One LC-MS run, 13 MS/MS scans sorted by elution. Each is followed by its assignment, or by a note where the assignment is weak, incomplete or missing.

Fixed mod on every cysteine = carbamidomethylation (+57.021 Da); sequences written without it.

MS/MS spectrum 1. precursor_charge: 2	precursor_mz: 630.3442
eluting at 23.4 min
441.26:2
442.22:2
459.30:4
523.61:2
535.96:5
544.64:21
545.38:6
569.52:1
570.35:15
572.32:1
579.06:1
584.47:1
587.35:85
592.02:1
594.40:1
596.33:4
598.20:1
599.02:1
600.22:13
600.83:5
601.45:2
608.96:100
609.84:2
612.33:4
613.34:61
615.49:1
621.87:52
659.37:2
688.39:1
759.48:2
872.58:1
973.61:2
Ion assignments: none made
Peptide call: unknown

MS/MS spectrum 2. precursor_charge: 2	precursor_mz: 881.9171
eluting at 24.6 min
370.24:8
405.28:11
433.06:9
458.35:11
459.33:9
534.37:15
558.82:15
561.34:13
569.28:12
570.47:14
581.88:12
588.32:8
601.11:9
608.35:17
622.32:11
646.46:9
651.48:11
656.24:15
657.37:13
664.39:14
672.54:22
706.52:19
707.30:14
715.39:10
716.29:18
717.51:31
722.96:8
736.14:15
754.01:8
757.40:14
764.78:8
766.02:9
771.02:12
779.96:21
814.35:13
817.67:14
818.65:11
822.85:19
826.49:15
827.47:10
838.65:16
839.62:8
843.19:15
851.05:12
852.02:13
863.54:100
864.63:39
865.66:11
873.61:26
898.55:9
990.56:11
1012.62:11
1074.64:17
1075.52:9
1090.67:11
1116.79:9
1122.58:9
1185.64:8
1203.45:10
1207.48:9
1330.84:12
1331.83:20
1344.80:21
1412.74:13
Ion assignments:
433.06 y4
561.34 y5
656.24 b6-NH3
757.40 b7-NH3
826.49 y7
827.47 y7 isotope
1074.64 b9
1075.52 b9 isotope
1090.67 y9
1412.74 b12-NH3
Peptide call: TISQDQTYHQKVEEG 55%

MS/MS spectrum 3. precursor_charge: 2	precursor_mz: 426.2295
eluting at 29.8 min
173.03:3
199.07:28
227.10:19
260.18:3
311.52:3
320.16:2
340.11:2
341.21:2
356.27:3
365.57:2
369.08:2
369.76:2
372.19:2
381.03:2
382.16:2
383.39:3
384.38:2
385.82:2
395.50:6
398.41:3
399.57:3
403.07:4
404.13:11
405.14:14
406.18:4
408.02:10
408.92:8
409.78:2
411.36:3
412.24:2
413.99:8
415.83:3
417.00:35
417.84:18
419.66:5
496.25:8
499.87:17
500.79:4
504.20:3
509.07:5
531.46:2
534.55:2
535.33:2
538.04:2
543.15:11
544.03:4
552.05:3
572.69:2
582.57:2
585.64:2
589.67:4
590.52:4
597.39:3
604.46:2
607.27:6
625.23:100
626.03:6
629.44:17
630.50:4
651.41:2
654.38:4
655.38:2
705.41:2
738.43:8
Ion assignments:
199.07 a2
227.10 b2
356.27 b3
417.00 prec-H2O²⁺
496.25 y4
607.27 y5-H2O
625.23 y5
738.43 y6
Peptide call: IIEAYDK 70%

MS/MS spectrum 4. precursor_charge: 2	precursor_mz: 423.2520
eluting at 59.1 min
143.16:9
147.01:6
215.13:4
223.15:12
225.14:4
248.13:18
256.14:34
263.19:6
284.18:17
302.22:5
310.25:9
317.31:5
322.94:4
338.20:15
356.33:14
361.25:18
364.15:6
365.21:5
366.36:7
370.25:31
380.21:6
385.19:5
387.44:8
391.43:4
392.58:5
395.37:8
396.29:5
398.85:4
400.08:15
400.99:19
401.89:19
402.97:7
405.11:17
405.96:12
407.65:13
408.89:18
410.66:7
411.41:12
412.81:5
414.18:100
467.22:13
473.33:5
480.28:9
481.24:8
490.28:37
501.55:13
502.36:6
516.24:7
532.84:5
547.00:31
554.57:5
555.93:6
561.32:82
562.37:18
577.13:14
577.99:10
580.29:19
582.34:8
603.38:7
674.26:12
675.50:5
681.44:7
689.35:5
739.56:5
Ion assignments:
147.01 y1
215.13 a2
225.14 b2-H2O
248.13 y2
338.20 b3-H2O
356.33 b3
361.25 y3
414.18 prec-H2O²⁺
467.22 b4-H2O
473.33 y4-NH3
490.28 y4
580.29 b5-H2O
603.38 y5
681.44 b6-H2O
Peptide call: ELIEITK 90%

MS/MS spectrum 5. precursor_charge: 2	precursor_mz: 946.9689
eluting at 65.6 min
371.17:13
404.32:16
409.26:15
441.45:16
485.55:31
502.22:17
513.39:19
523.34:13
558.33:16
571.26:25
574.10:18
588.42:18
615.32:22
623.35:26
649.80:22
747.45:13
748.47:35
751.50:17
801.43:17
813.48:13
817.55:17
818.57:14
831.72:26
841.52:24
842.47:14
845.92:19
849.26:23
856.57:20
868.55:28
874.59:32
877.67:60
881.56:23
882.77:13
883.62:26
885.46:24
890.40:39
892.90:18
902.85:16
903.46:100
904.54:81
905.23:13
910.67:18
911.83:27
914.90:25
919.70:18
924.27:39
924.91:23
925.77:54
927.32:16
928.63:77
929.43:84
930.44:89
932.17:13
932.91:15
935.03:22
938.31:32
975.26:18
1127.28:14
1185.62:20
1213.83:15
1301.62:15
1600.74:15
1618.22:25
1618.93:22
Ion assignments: none made
Peptide call: none found

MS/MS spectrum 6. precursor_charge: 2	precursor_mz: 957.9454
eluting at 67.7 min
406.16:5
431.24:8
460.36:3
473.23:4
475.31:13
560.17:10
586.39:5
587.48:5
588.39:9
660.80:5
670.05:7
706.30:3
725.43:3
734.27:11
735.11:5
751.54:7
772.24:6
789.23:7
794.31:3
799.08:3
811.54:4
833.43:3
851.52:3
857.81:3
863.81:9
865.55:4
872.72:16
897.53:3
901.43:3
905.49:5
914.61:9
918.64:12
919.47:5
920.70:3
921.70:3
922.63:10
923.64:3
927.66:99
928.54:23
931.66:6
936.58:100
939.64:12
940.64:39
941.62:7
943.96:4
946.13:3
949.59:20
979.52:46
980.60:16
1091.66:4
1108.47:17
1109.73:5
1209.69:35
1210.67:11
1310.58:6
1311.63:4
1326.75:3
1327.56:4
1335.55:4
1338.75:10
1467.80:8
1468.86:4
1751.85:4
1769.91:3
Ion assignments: none made
Peptide call: no confident match

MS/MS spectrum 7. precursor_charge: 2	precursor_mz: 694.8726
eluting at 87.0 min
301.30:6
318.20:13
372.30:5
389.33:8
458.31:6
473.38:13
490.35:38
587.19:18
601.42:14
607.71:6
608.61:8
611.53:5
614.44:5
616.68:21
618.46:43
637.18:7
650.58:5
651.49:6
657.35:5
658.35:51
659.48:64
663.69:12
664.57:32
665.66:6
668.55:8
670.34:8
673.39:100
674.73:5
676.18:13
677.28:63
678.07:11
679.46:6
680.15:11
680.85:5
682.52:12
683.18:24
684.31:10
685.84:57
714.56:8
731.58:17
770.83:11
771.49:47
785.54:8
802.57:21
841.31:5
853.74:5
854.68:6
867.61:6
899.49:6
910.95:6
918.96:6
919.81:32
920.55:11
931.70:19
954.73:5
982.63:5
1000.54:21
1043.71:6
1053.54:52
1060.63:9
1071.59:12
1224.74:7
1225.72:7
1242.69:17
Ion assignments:
301.30 a3
473.38 y8²⁺ or y4-NH3
490.35 y4
601.42 y5-NH3
618.46 y5
658.35 b6
685.84 prec-H2O²⁺
714.56 y6-NH3
731.58 y6
771.49 b7
899.49 b8
1043.71 y9-NH3
1060.63 y9
1242.69 y11-NH3
Peptide call: EKADDVLKSLDR 55%

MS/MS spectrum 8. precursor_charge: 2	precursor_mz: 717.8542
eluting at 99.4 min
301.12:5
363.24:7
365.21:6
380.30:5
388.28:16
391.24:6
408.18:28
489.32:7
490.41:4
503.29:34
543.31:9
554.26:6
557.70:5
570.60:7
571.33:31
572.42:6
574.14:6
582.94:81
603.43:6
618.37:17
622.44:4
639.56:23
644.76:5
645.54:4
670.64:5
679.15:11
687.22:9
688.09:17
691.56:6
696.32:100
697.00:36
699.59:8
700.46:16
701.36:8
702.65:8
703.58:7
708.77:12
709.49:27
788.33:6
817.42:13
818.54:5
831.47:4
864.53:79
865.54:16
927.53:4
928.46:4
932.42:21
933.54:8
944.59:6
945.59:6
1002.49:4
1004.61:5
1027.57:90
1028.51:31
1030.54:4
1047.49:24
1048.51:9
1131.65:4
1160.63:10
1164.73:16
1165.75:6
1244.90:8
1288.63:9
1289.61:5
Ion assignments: none made
Peptide call: not identified

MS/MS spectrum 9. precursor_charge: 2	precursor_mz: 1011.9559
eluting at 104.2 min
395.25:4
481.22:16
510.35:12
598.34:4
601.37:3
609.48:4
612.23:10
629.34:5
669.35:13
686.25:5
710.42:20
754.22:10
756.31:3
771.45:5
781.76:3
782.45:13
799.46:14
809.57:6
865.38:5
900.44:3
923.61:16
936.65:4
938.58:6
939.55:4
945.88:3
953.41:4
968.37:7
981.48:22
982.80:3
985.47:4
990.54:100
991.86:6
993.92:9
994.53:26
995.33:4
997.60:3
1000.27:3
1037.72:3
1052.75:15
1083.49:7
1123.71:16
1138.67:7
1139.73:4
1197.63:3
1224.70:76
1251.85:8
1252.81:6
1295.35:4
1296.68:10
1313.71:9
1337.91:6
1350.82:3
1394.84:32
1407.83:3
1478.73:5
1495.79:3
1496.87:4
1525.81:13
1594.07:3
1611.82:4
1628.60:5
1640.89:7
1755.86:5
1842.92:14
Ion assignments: none made
Peptide call: unassigned

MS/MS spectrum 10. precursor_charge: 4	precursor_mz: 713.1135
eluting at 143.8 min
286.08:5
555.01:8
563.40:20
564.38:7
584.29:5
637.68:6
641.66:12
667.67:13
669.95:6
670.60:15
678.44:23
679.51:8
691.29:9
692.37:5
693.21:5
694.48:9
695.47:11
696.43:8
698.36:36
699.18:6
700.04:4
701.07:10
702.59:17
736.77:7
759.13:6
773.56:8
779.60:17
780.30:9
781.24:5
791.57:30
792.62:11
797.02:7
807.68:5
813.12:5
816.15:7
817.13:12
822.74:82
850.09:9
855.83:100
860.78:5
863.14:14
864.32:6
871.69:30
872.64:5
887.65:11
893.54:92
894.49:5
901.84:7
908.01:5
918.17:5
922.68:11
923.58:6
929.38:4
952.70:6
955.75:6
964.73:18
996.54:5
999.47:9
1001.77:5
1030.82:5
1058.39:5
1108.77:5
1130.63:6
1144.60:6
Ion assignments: none made
Peptide call: unassigned

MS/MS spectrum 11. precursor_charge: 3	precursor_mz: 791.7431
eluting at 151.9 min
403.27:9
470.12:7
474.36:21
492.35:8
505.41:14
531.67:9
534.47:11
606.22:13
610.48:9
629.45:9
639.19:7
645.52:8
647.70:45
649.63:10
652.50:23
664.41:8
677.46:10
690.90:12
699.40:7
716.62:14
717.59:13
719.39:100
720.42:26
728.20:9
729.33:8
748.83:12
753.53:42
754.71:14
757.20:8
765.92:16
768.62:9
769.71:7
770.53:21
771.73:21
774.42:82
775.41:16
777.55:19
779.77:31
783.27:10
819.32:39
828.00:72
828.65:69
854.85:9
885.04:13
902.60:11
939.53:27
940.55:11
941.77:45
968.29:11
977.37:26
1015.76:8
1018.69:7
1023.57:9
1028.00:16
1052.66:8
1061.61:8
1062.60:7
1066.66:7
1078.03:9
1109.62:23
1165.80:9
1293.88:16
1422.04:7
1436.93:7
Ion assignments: none made
Peptide call: unidentified

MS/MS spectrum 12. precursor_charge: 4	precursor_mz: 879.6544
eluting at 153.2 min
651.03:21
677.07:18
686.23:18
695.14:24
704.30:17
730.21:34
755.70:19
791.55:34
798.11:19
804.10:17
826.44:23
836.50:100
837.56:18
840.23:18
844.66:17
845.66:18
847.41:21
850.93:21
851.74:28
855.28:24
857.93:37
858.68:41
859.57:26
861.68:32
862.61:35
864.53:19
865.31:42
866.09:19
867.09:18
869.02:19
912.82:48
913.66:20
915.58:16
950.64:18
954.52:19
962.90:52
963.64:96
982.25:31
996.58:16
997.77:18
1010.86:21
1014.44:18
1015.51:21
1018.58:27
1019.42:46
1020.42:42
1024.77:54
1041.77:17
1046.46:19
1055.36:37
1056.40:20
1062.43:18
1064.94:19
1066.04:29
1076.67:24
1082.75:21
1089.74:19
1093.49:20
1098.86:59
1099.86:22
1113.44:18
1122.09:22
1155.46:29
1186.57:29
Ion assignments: none made
Peptide call: no confident match

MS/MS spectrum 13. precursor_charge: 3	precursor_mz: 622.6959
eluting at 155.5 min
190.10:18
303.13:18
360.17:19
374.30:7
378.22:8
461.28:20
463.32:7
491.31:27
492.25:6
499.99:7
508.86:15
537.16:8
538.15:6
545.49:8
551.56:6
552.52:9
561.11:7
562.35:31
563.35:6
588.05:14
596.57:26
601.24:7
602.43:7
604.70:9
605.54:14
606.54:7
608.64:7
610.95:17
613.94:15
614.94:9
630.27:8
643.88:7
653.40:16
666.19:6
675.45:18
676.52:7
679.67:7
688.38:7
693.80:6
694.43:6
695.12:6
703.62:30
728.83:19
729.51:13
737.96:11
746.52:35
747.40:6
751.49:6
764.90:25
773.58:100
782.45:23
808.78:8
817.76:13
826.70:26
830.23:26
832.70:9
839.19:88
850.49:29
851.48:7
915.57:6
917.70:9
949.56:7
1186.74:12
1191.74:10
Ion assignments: none made
Peptide call: unassigned

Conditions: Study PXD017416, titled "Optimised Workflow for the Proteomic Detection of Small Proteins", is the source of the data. Sample organism: Bacillus subtilis subsp. subtilis str. 168. Experimental condition: strain: 168 trp+; material: cells; extract: Lys-C digest; method: LTQ Orbitrap Elite, CID. Fragmentation used: CID. Fragment tolerance: 0.5 m/z.